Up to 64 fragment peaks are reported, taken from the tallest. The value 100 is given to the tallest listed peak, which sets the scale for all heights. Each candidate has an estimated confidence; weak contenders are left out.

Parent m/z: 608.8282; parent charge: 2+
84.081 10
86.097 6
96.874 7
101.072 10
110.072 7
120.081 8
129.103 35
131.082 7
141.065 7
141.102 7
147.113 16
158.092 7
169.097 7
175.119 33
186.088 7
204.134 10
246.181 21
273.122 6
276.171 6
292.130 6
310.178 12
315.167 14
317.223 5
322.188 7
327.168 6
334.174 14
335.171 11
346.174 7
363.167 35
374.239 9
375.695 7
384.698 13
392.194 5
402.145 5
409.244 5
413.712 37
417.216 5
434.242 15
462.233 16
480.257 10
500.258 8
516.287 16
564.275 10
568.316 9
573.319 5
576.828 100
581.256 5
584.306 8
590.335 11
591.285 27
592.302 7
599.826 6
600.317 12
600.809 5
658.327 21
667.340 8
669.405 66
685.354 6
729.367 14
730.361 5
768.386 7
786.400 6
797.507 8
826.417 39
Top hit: ANSM[Oxidation]KPLAAAAR (0.99)
PTMs: oxidation on M4
Elemental formula: C50H89N17O16S
Calculated monoisotopic mass: 1215.6394 Da
Mass error: +2.0 ppm
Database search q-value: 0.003
Order not fixed by the main ion series: P6-A11
Marked peaks:
84.081 10 immonium K-NH3
86.097 6 immonium L/I
96.874 7 n/a
101.072 10 n/a
110.072 7 n/a
120.081 8 n/a
129.103 35 n/a
131.082 7 n/a
141.065 7 n/a
141.102 7 n/a
147.113 16 n/a
158.092 7 a2
169.097 7 n/a
175.119 33 y1
186.088 7 b2
204.134 10 n/a
246.181 21 n/a
273.122 6 b3
276.171 6 n/a
292.130 6 n/a
310.178 12 n/a
315.167 14 n/a
317.223 5 n/a
322.188 7 n/a
327.168 6 n/a
334.174 14 n/a
335.171 11 n/a
346.174 7 n/a
363.167 35 n/a
374.239 9 n/a
375.695 7 n/a
384.698 13 n/a
392.194 5 n/a
402.145 5 b4-H2O
409.244 5 n/a
413.712 37 n/a
417.216 5 n/a
434.242 15 n/a
462.233 16 n/a
480.257 10 n/a
500.258 8 n/a
516.287 16 y10²⁺
564.275 10 n/a
568.316 9 n/a
573.319 5 y11²⁺
576.828 100 precursor-CH4SO²⁺
581.256 5 n/a
584.306 8 n/a
590.335 11 n/a
591.285 27 n/a
592.302 7 n/a
599.826 6 precursor-H2O²⁺
600.317 12 precursor-NH3²⁺
600.809 5 n/a
658.327 21 n/a
667.340 8 n/a
669.405 66 y7
685.354 6 n/a
729.367 14 n/a
730.361 5 n/a
768.386 7 n/a
786.400 6 n/a
797.507 8 y8
826.417 39 n/a

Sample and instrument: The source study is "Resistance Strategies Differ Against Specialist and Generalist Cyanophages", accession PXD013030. Recorded for this sample: organism: Synechococcus; treatment: cyanophage infection. Peptides were produced with trypsin as the protease. Data were collected with HCD fragmentation on Q Exactive.